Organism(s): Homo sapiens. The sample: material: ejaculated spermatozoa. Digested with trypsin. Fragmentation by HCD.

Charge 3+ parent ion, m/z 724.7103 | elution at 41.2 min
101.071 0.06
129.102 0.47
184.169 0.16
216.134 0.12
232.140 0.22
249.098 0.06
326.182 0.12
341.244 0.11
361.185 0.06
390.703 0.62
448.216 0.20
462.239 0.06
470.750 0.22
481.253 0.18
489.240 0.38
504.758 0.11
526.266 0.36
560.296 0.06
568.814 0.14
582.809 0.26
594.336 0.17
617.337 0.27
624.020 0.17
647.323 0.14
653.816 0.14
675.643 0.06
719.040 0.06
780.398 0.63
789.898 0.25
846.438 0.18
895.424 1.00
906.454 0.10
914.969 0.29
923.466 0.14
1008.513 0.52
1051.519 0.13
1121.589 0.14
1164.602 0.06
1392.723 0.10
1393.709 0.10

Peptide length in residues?
Its length is 19 residues.

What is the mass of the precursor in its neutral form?
2171.109 Da, from (m/z − 1.00728) × 3.

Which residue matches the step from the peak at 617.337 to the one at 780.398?
Observed difference: 163.061. Matching residue: tyrosine (Y). Residue mass: 163.063.

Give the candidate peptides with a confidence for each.
1) SKQHLGGSQQLLN[Deamidated]YKQEGR (99%)

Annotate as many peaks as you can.
immonium Q at 101.071, b2 at 216.134, y2 at 232.140, b6²⁺ at 326.182, y3 at 361.185, y6²⁺ at 390.703, y7²⁺ at 448.216, b9²⁺ at 462.239, b4 at 481.253, y4 at 489.240, y8²⁺ at 504.758, b10²⁺ at 526.266, b11²⁺ at 582.809, b5 at 594.336, y5 at 617.337, prec-NH3³⁺ at 719.040, y6 at 780.398, y14²⁺ at 789.898, y15²⁺ at 846.438, y7 at 895.424, y16²⁺ at 914.969, b9 at 923.466, y8 at 1008.513, b10 at 1051.519, y9 at 1121.589, b11 at 1164.602, b13 at 1392.723

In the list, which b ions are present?
b2, b4, b5, b6, b9, b10, b11 and b13.